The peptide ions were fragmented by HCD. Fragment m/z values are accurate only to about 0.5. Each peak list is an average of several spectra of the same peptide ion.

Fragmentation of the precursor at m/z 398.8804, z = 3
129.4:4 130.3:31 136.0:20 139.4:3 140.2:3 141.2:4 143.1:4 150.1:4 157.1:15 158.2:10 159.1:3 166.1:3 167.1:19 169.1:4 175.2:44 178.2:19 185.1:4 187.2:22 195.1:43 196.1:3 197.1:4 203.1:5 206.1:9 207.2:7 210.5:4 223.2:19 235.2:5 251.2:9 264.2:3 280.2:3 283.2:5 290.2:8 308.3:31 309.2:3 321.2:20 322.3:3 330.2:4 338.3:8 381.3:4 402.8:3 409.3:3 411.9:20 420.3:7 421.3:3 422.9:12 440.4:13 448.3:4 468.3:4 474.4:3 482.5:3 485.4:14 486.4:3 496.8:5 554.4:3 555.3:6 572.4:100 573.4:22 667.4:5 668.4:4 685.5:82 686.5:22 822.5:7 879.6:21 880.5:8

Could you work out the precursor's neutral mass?
By the relation M = (m/z − 1.00728) × 3, M is 1193.619 Da.

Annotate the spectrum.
{"157.1": "y_1-H2O", "175.2": "y_1", "185.1": "b_2-H2O", "187.2": "b_4^2", "203.1": "b_2", "321.2": "y_2-NH3", "338.3": "y_2", "411.9": "y_6^2", "440.4": "y_7^2", "468.3": "y_3-NH3", "485.4": "y_3", "486.4": "y_3 M+1", "496.8": "y_8^2", "554.4": "y_4-H2O", "555.3": "y_4-NH3", "572.4": "y_4", "573.4": "y_4 M+1", "667.4": "y_5-H2O", "685.5": "y_5", "686.5": "y_5 M+1", "822.5": "y_6", "879.6": "y_7", "880.5": "y_7 M+1"}

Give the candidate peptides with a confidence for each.
TTLGHISFYR
Est. probability: 99%